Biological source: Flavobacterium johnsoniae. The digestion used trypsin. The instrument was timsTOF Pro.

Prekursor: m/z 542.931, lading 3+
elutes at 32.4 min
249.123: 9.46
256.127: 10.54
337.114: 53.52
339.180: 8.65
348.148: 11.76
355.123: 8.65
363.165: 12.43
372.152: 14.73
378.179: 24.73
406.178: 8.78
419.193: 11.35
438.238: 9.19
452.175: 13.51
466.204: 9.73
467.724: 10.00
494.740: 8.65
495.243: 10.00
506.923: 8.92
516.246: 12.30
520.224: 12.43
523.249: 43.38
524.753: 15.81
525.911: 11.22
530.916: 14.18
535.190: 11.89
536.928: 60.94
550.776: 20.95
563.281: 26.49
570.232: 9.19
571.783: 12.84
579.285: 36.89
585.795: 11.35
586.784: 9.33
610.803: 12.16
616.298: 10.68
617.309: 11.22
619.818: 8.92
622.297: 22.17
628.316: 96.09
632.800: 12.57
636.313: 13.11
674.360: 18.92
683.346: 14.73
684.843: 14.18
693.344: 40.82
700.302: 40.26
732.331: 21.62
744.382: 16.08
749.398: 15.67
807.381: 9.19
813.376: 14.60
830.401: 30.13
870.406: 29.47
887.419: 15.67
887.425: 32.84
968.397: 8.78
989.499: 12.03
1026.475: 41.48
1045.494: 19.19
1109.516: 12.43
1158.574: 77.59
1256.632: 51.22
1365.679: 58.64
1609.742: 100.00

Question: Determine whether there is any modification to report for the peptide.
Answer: Yes. Modification(s): carbamidomethylation on C13.

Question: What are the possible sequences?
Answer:
  QDQPLGTGHAIMC(+57.02)AK | 99%

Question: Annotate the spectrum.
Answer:
b3-17	355.123
b3	372.152
y3	378.179
b4-17	452.175
b9(2+)	467.724
y9(2+)	494.740
y9(2+) 13C	495.243
y10(2+)	523.249
prec-18(3+)	536.928
b11-18(2+)	550.776
b12-18(2+)	616.298
y12(2+)	628.316
y13-18(2+)	683.346
y6	693.344
b14-17(2+)	732.331
y7-17	813.376
y7	830.401
y8-17	870.406
y8	887.425
y10	1045.494
y11	1158.574
y13-18	1365.679

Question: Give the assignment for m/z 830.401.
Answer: Ion: y7. m/z: 830.401. Corresponds to the last 7 residues (HAIMCAK), charge 1+.